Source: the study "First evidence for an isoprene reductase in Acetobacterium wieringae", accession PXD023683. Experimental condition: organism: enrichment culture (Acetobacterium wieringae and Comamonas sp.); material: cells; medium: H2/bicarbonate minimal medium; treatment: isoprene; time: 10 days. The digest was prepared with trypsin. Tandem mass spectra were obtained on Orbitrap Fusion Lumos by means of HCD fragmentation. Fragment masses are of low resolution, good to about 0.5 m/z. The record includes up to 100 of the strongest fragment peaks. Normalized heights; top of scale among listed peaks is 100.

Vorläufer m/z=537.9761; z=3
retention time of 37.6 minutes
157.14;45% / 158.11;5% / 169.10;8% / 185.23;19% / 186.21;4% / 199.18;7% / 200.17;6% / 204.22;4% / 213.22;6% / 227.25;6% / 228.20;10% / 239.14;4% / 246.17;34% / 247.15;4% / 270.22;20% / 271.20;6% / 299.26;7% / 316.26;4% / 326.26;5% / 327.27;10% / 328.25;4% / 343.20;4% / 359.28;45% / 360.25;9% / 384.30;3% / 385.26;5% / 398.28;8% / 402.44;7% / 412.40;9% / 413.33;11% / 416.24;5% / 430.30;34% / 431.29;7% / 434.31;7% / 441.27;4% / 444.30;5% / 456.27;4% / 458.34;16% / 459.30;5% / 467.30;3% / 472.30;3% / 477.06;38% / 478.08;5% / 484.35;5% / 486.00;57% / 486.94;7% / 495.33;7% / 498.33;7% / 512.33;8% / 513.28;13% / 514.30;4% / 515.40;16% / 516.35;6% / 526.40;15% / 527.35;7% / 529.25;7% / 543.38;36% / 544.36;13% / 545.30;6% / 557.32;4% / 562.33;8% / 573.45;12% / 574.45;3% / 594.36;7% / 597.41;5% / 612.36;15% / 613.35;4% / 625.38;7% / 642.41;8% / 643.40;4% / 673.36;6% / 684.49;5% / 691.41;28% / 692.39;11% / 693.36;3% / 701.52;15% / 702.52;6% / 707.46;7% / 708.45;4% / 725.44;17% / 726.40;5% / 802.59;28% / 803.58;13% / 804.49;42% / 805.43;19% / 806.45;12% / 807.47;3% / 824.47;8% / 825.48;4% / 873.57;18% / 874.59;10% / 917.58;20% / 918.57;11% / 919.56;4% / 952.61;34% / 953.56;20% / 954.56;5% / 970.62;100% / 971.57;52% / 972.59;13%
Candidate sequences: {"AIMNLVPATQDVIVK": "99%"}
Molecular formula: C72H126N18O21S | Monoisotopic mass: 1610.9066 Da | Error: -0.1 ppm | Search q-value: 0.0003 | Measured neutral mass: 1610.906 Da | Residues whose order the peaks leave open: A1-I2, V14-K15
Peak identities: 157.14 a2 | 185.23 b2 | 228.20 y2-H2O | 246.17 y2 | 316.26 b3 | 359.28 y3 | 360.25 y3 M+1 | 413.33 b4-NH3 | 430.30 b4 | 431.29 b4 M+1 | 458.34 y4 | 459.30 y4 M+1 | 486.00 y9++ | 515.40 a5 | 526.40 y10-H2O++ or b5-NH3 | 543.38 b5 | 544.36 b5 M+1 | 573.45 y5 | 574.45 y5 M+1 | 625.38 b6-NH3 | 642.41 b6 | 643.40 b6 M+1 | 701.52 y6 | 702.52 y6 M+1 | 802.59 y7 | 803.58 y7 M+1 | 873.57 y8 | 874.59 y8 M+1 | 970.62 y9 | 971.57 y9 M+1